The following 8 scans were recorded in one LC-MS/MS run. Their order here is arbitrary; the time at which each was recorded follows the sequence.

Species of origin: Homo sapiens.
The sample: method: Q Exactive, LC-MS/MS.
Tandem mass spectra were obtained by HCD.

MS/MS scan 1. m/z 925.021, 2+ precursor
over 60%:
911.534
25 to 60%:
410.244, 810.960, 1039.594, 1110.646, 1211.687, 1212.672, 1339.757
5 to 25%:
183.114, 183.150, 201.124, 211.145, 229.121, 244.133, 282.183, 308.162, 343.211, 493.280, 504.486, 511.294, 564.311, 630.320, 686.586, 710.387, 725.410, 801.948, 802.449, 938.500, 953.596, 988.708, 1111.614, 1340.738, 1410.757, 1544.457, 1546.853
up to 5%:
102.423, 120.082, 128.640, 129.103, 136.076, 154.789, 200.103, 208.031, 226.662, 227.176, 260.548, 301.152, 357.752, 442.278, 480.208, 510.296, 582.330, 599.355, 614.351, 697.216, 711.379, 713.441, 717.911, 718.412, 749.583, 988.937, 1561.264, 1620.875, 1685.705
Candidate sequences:
* EVPLAQTAQPTSAIVRPA (prob. 0.99)
Peak assignments:
mz,ion
911.534,y9
810.960,y16^2
1039.594,y10
1110.646,y11
1211.687,y12
1339.757,y13
410.244,int PLAQ
183.150,int PL-CO
282.183,int PLA
802.449,y16-NH3^2
1410.757,y14
211.145,int PL
201.124,a2
343.211,y3
229.121,b2
511.294,y10-H2O^2
308.162,b3-H2O
938.500,b9
801.948,y16-H2O^2
301.152,int AQT
510.296,b5
582.330,int PLAQTA
442.278,y4
713.441,y7
200.103,int AQ
Eluted at 123.7 min

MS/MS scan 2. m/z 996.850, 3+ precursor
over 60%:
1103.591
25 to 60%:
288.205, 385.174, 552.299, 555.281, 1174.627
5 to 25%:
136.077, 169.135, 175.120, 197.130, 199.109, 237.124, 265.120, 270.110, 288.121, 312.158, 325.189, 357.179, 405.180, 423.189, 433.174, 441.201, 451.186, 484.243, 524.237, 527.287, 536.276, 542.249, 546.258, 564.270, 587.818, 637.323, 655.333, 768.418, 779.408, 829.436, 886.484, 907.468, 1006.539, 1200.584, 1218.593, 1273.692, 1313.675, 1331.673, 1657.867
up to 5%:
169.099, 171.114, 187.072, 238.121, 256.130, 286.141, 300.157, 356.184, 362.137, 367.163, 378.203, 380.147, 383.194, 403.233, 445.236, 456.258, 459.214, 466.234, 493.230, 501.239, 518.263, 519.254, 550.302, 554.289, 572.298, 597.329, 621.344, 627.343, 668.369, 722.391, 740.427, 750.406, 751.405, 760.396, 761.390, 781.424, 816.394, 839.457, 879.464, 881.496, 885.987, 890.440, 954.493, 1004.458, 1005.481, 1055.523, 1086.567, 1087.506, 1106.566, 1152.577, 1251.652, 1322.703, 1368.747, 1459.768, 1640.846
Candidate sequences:
* ADTYLPVDETLIPTGEVAPVQGTAFDLR (prob. 0.99)
Peak assignments:
mz,ion
1103.591,y10
288.205,y2
1174.627,y11
385.174,int PTGE
555.281,int PTGEVA
552.299,y10^2
779.408,y7
829.436,y16^2
655.333,int PVDETL
907.468,y8
1657.867,y16
484.243,int PTGEV
564.270,b5
441.201,int PVDE
288.121,b3
169.135,int PV-CO
536.276,a5
587.818,y11^2
433.174,b4-H2O
542.249,int PVDET
1200.584,b11-H2O
451.186,b4
357.179,int GEVA
197.130,int PV
1331.673,b12
312.158,int PVD
1273.692,y12
270.110,b3-H2O
199.109,int PT
325.189,int PVQ
1218.593,b11
136.077,immonium Y
546.258,b5-H2O
265.120,int TY
175.120,y1
1006.539,y9
423.189,a4
1313.675,b12-H2O
237.124,int TY-CO
886.484,y17^2 M+1
621.344,y5
550.302,y4
890.440,y8-NH3
1004.458,b9
722.391,y6
256.130,int PTG
171.114,int VA
300.157,int EVA
403.233,y3
286.141,int GEV
238.121,int PTG-H2O
1087.506,b10-H2O
459.214,int DETL
493.230,int DTYL
1459.768,y14
885.987,y17^2
380.147,int DTY
362.137,int DTY-H2O
1106.566,y21-NH3^2
187.072,b2
760.396,b7
445.236,y8-H2O^2
378.203,int TYL
1086.567,y10-NH3
1640.846,y16-NH3
169.099,int AP
Eluted at 208.5 min

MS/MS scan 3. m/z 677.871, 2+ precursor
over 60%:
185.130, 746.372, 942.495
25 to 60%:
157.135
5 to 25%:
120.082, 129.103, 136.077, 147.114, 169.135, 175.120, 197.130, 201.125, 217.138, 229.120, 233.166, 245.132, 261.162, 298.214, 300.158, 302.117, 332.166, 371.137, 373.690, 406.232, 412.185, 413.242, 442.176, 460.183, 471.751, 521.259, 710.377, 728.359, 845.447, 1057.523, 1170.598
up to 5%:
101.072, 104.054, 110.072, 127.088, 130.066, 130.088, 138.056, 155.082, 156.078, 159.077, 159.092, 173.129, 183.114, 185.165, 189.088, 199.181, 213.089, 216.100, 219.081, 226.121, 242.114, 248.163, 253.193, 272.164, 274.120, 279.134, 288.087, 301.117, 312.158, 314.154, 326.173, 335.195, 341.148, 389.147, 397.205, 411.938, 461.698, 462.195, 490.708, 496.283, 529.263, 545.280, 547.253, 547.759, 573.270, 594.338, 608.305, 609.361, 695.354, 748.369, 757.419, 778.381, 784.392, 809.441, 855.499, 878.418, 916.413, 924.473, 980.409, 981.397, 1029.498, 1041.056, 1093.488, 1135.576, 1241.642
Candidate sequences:
* LALDPVPQDASTK (prob. 0.99)
Peak assignments:
mz,ion
746.372,y7
942.495,y9
185.130,b2
157.135,a2
169.135,int PV-CO
1057.523,y10
413.242,b4
197.130,int PV
373.690,y7^2
471.751,y9^2
201.125,int LD-CO
300.158,int ALD
229.120,int LD
845.447,y8
129.103,y1-H2O
298.214,b3
412.185,int PQDA
1170.598,y11
521.259,y5
406.232,y4
147.114,y1
728.359,y7-H2O
341.148,int PQD
609.361,b6
529.263,y10^2
312.158,int DPV
101.072,immonium Q
159.077,int AS
226.121,int PQ
326.173,int LDP
130.088,y1-NH3
1241.642,y12
213.089,int DP
335.195,y3
608.305,int PVPQDA
248.163,y2
189.088,int ST
Eluted at 95.3 min

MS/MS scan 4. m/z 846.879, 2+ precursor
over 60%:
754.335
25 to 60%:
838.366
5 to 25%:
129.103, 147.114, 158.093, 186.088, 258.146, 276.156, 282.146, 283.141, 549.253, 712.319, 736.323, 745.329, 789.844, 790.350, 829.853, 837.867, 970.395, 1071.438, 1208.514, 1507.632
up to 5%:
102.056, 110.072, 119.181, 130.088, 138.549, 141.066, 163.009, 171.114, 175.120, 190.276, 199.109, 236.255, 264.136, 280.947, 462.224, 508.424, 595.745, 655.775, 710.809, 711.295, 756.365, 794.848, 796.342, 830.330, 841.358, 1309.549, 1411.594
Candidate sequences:
* NAPTTHTEEYSGEEK (prob. 0.99)
Peak assignments:
mz,ion
754.335,y13^2
838.366,prec-NH3^2
745.329,y13-H2O^2
158.093,a2
837.867,prec-H2O^2
1071.438,y9
258.146,y2-H2O
1208.514,y10
1507.632,y13
186.088,b2
790.350,y14^2 M+1
276.156,y2
970.395,y8
147.114,y1
129.103,y1-H2O
789.844,y14^2
712.319,y6
283.141,b3
549.253,y5
199.109,int PT
130.088,y1-NH3
1309.549,y11
841.358,y7
462.224,y4
110.072,immonium H
595.745,y10-H2O^2
102.056,immonium E
171.114,int PT-CO
Eluted at 30.9 min

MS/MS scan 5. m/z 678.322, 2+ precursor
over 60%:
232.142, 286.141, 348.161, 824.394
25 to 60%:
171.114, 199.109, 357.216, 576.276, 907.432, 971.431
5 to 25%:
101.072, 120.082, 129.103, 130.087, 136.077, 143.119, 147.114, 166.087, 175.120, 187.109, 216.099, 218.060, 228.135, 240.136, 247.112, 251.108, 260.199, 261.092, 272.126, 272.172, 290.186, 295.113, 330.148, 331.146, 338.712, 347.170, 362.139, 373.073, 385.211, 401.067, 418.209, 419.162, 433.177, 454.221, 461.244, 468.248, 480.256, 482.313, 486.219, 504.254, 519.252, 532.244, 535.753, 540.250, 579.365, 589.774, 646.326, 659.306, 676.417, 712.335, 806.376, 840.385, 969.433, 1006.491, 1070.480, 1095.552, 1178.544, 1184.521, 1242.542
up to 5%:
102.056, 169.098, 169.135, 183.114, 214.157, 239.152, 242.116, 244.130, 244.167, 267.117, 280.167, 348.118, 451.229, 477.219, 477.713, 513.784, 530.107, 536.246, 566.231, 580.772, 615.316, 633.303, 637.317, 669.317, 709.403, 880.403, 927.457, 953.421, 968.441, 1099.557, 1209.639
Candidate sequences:
* IGDVM[Oxidation]FTGTADGR (prob. 0.99)
Peak assignments:
mz,ion
824.394,y8
286.141,b3
232.142,y2
576.276,y6
971.431,y9
907.432,y9-CH4SO
357.216,a4
171.114,b2
143.119,a2
175.120,y1
419.162,int GDVM[Oxidation]
247.112,int VM[Oxidation]
1242.542,y12
272.126,int GDV
418.209,y4
532.244,b5
468.248,b5-CH4SO
347.170,y3
1178.544,y12-CH4SO
486.219,y9^2
385.211,b4
519.252,y5
504.254,a5
806.376,y8-H2O
120.082,immonium F
295.113,int M[Oxidation]F
535.753,y10^2
454.221,y9-CH4SO^2
362.139,int DVM[Oxidation]
615.316,b6-CH4SO
953.421,y9-H2O
267.117,int M[Oxidation]F-CO
669.317,prec-H2O^2
Eluted at 81.3 min

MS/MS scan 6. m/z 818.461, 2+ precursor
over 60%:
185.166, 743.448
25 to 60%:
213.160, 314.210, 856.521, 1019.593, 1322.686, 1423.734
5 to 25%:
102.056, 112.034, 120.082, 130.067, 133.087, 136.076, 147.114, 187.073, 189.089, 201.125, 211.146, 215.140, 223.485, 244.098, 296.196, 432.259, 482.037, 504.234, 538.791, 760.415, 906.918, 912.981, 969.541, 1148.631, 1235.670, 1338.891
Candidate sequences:
* VITSSEYLPTLWVK (prob. 0.99)
Peak assignments:
mz,ion
743.448,y6
185.166,a2
1423.734,y12
213.160,b2
1019.593,y8
856.521,y7
1322.686,y11
314.210,b3
1235.670,y10
1148.631,y9
147.114,y1
215.140,int IT
760.415,y13-NH3^2
432.259,y3
136.076,immonium Y
296.196,b3-H2O
189.089,int TS
211.146,int LP
102.056,immonium E
Eluted at 187.3 min

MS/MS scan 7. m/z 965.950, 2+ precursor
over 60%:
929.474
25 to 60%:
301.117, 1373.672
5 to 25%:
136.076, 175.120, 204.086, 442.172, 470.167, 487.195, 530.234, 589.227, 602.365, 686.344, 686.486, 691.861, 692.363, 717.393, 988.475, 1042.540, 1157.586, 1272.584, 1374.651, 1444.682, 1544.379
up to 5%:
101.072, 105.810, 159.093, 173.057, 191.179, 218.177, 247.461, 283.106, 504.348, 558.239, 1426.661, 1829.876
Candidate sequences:
* N[Deamidated]GQWATDDIPDDLNSIR (prob. 0.95)
Peak assignments:
mz,ion
929.474,y8
1373.672,y12
301.117,b3
1444.682,y13
1042.540,y9
1157.586,y10
487.195,b4
602.365,y5
175.120,y1
717.393,y6
470.167,b4-NH3
159.093,immonium W
283.106,b3-H2O
558.239,b5
101.072,immonium Q
173.057,b2
Eluted at 169.9 min

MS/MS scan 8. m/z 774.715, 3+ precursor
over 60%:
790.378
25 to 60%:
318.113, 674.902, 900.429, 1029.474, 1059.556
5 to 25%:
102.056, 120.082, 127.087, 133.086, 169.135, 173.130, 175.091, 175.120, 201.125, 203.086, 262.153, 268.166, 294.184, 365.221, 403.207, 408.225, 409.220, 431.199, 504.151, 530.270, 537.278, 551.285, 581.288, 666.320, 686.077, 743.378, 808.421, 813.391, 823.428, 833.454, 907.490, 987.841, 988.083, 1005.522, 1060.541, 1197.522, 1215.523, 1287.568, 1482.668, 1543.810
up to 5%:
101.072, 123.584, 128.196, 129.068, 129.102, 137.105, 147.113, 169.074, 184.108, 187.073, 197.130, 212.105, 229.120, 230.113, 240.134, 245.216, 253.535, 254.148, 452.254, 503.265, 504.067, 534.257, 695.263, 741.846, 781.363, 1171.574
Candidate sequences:
* AMDIVVNPPVAGEESFEQFSR (prob. 0.99)
Peak assignments:
mz,ion
790.378,y14^2
318.113,b3
1029.474,y8
900.429,y7
530.270,b5
666.320,y5
120.082,immonium F
1215.523,y10
1482.668,y13
201.125,int DI-CO
431.199,b4
175.120,y1
102.056,immonium E
409.220,y3
175.091,a2
262.153,y2
813.391,y6
268.166,int PVA
408.225,int VNPP
203.086,b2
743.378,b7
537.278,y4
551.285,int PPVAGE
294.184,int PPV
365.221,int PPVA
169.135,int PV-CO
1197.522,y10-H2O
197.130,int PV
781.363,y14-H2O^2
184.108,int NP-CO
741.846,y13^2
212.105,int NP
229.120,int DI
101.072,immonium Q
187.073,int GE
129.068,int AG
Eluted at 184.8 min